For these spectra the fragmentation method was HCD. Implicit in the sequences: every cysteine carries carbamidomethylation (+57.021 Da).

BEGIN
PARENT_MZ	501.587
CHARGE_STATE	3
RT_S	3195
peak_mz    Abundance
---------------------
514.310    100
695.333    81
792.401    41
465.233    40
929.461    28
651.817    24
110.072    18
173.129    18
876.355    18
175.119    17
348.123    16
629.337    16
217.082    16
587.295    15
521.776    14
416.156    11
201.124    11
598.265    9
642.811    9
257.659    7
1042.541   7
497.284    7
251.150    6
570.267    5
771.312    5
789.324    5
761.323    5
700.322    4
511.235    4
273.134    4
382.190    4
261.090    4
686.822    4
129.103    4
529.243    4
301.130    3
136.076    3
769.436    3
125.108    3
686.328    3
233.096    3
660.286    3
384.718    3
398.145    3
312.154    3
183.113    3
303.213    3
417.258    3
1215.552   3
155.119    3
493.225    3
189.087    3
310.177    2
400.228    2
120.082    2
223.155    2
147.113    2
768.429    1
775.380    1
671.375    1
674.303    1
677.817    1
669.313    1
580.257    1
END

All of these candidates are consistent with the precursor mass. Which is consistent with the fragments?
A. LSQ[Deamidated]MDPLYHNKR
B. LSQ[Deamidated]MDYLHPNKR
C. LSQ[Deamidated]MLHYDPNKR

It's C: LSQ[Deamidated]MLHYDPNKR.

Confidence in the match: confident
Peak identities:
H immonium: 110.07
Y immonium: 136.08
a2: 173.13
y1: 175.12
b2-H2O: 183.11
SQ[Deamidated]-CO internal: 189.09
b2: 201.12
SQ[Deamidated] internal: 217.08
LH-CO internal: 223.16
Q[Deamidated]M-CO internal: 233.10
LH internal: 251.15
y4^2: 257.66
Q[Deamidated]M internal: 261.09
HY-CO internal: 273.13
HY internal: 301.13
y2: 303.21
b3-H2O: 312.15
SQ[Deamidated]M internal: 348.12
MLH internal: 382.19
y3-NH3: 400.23
HYD internal: 416.16
y3: 417.26
y7^2: 465.23
y4-NH3: 497.28
Q[Deamidated]MLH internal: 511.24
y4: 514.31
y8^2: 521.78
LHYD internal: 529.24
y9^2: 587.30
y5: 629.34
y10-H2O^2: 642.81
y10^2: 651.82
y11-H2O^2: 686.33
y11-NH3^2: 686.82
y11^2: 695.33
y6-NH3: 775.38
y6: 792.40
y7: 929.46
y8: 1042.54